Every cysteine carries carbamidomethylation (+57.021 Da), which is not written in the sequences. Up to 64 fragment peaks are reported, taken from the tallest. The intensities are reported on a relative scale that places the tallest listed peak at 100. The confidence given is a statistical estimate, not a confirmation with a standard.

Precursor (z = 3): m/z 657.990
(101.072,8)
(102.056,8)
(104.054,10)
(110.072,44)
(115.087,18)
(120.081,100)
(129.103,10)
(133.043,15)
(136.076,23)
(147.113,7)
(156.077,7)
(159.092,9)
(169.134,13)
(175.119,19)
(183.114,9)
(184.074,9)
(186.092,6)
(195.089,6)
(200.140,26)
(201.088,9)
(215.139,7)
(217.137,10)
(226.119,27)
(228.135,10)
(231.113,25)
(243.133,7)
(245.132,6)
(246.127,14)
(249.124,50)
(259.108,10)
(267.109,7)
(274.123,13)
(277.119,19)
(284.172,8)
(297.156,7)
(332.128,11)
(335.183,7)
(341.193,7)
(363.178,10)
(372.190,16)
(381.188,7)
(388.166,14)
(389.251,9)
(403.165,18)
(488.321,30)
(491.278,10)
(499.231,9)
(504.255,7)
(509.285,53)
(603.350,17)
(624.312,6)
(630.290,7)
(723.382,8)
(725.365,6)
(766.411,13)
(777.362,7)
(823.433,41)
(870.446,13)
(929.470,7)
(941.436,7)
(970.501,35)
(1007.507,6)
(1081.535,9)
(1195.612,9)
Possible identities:
* NLCLEFPQFGYDVLTR (99%)
PTMs: only the fixed ones
Theoretical neutral mass: 1970.9560 Da
Matched intensity: 44%
Cleavages seen: 12 of 15
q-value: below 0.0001
Taxon: Neurospora crassa
Neutral mass: 1970.948 Da
Order not shown by the fragments: L4-E5, P7-Q8, L14-T15
Identified fragments:
(101.072,8) <imm. Q>
(102.056,8) <imm. E>
(104.054,10) <unassigned>
(110.072,44) <unassigned>
(115.087,18) <unassigned>
(120.081,100) <imm. F>
(129.103,10) <unassigned>
(133.043,15) <imm. C(cam)>
(136.076,23) <imm. Y>
(147.113,7) <unassigned>
(156.077,7) <unassigned>
(159.092,9) <unassigned>
(169.134,13) <unassigned>
(175.119,19) <y1>
(183.114,9) <unassigned>
(184.074,9) <unassigned>
(186.092,6) <unassigned>
(195.089,6) <unassigned>
(200.140,26) <a2>
(201.088,9) <unassigned>
(215.139,7) <unassigned>
(217.137,10) <unassigned>
(226.119,27) <unassigned>
(228.135,10) <b2>
(231.113,25) <unassigned>
(243.133,7) <unassigned>
(245.132,6) <unassigned>
(246.127,14) <unassigned>
(249.124,50) <unassigned>
(259.108,10) <unassigned>
(267.109,7) <unassigned>
(274.123,13) <unassigned>
(277.119,19) <unassigned>
(284.172,8) <unassigned>
(297.156,7) <unassigned>
(332.128,11) <unassigned>
(335.183,7) <unassigned>
(341.193,7) <unassigned>
(363.178,10) <unassigned>
(372.190,16) <unassigned>
(381.188,7) <unassigned>
(388.166,14) <b3>
(389.251,9) <y3>
(403.165,18) <CLE internal>
(488.321,30) <y4>
(491.278,10) <unassigned>
(499.231,9) <unassigned>
(504.255,7) <unassigned>
(509.285,53) <unassigned>
(603.350,17) <y5>
(624.312,6) <unassigned>
(630.290,7) <b5>
(723.382,8) <unassigned>
(725.365,6) <unassigned>
(766.411,13) <y6>
(777.362,7) <b6>
(823.433,41) <y7>
(870.446,13) <unassigned>
(929.470,7) <y15 2+>
(941.436,7) <unassigned>
(970.501,35) <y8>
(1007.507,6) <unassigned>
(1081.535,9) <y9-NH3>
(1195.612,9) <y10>

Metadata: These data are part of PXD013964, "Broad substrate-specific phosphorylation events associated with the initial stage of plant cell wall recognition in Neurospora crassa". Sampled organism(s): Neurospora crassa. Conditions of this sample: strain: FGSC 2489; genotype: wild type; medium: Vogel's salts, pre-grown on 2% sucrose; treatment: D-galacturonic acid + L-rhamnose; dose: 1 mM each; time: 2 minute. The enzyme used for digestion was trypsin. The measurements were made on Q Exactive.